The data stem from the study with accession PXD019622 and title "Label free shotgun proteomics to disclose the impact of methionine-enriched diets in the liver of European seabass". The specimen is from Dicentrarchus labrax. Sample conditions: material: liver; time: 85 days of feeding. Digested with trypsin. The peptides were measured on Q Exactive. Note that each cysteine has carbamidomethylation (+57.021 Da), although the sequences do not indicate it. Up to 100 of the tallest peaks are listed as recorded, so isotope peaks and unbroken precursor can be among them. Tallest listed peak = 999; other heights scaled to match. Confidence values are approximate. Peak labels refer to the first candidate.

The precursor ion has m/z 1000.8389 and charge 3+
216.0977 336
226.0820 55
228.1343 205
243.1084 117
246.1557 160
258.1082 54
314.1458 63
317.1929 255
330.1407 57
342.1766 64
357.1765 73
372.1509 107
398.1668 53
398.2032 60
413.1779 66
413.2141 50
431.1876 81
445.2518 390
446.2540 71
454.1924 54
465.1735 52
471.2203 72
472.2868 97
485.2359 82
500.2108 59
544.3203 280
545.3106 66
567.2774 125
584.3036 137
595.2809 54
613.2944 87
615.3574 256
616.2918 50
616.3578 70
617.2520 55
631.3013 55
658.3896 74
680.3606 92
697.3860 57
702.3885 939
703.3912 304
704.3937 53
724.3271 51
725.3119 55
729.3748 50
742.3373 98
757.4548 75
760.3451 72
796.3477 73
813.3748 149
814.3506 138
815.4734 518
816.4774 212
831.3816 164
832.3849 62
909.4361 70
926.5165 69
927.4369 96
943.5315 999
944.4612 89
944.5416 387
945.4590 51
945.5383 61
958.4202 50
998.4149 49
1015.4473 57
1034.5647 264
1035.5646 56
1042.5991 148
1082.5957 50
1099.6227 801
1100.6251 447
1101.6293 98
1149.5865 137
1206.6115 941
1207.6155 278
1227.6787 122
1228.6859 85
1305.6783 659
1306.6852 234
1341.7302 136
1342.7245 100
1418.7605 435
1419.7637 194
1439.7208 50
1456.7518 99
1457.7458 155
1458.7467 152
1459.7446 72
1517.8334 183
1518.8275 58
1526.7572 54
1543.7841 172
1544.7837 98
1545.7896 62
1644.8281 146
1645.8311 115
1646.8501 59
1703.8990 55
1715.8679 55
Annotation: 216.10 is b2 | 228.13 is internal VQ | 243.11 is internal QN | 246.16 is y2 | 314.15 is internal QNA | 317.19 is y3 | 330.14 is b3 | 342.18 is internal VQN | 413.18 is b4-H2O | 413.21 is internal VQNA | 431.19 is b4 | 445.25 is y4 | 446.25 is y4 13C | 500.21 is b5-H2O | 544.32 is y5 | 613.29 is b6-H2O | 615.36 is y6 | 616.36 is y6 13C | 631.30 is b6 | 702.39 is y7 | 703.39 is y7 13C | 704.39 is y7 13C2 | 742.34 is b7-H2O | 760.35 is b7 | 813.37 is b8-H2O | 814.35 is b8-NH3 | 815.47 is y8 | 816.48 is y8 13C | 831.38 is b8 | 832.38 is b8 13C | 927.44 is b9-NH3 | 943.53 is y9 | 944.46 is b9 | 944.54 is y9 13C | 945.46 is b9 13C | 945.54 is y9 13C2 | 1042.60 is y10 | 1082.60 is y11-NH3 | 1099.62 is y11 | 1100.63 is y11 13C | 1101.63 is y11 13C2 | 1227.68 is y12 | 1228.69 is y12 13C | 1341.73 is y13 | 1342.72 is y13 13C | 1439.72 is b14-H2O | 1456.75 is y14 | 1457.75 is y14 13C | 1458.75 is y14 13C2 | 1459.74 is y14 13C3 | 1543.78 is y15 | 1544.78 is y15 13C | 1545.79 is y15 13C2 | 1644.83 is y16 | 1645.83 is y16 13C | 1715.87 is y17
ID: SQNTSLEAIVQNATSDNQGVQLSAVQAAR, 0.99
Modifications: none; Molecular formula: C122H206N40O48; Calculated monoisotopic mass: 2999.4908 Da; Precursor error: +1.3 ppm; Explained intensity: 64%; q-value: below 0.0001; Residues whose order the peaks leave open: S1-Q2, S5-L6, V10-N12, A28-R29